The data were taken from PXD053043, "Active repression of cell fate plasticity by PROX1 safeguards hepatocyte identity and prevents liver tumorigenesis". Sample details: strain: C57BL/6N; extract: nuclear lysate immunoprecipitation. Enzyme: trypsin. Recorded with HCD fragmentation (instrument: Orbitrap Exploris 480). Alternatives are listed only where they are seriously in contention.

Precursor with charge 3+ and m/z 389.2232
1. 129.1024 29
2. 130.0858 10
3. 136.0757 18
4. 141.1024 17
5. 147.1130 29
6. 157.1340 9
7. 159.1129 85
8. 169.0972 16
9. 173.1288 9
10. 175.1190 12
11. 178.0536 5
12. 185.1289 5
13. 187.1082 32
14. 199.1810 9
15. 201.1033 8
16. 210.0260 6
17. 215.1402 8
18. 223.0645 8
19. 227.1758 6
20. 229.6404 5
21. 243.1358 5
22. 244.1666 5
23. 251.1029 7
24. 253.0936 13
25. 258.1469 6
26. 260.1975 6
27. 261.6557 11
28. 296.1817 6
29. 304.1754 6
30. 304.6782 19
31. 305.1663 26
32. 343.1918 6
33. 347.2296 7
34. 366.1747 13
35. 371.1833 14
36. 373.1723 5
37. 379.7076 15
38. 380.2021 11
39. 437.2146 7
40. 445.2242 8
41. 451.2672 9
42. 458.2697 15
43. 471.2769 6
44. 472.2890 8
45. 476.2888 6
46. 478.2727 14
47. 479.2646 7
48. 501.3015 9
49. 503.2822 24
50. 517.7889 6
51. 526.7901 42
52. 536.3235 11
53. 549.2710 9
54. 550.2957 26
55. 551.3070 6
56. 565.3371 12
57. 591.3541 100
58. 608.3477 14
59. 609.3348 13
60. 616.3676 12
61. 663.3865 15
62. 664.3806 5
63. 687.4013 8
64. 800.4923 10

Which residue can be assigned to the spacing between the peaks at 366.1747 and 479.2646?
A residue mass of 113.0841, that of leucine or isoleucine (L/I), matches the observed gap of 113.0899.

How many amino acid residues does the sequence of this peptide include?
Number of residues: 10.

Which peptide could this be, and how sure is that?
IDHLALLNEK
Reliability: very high, 99%

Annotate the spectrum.
- 147.11: y1
- 503.28: y4
- 616.37: y5
- 687.40: y6
- 800.49: y7
- 526.79: y9^2+
- 366.17: b3
- 479.26: b4
- 550.30: b5
- 663.39: b6
- 129.10: y1-H2O
- 130.09: y1-NH3
- 258.15: y2-H2O
- 373.17: y3-NH3
- 243.14: y4-H2O^2+
- 517.79: y9-H2O^2+
- 451.27: a4
- 437.21: internal DHLA

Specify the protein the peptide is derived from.
Nuclear mitotic apparatus protein 1 (Numa1, E9Q7G0), residues 256 to 265.

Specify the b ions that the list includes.
b3, b4, b5 and b6.

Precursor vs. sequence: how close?
The calculated m/z is 389.2240, so the error is -2.1 ppm.

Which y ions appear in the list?
y1, y4, y5, y6, y7 and y9.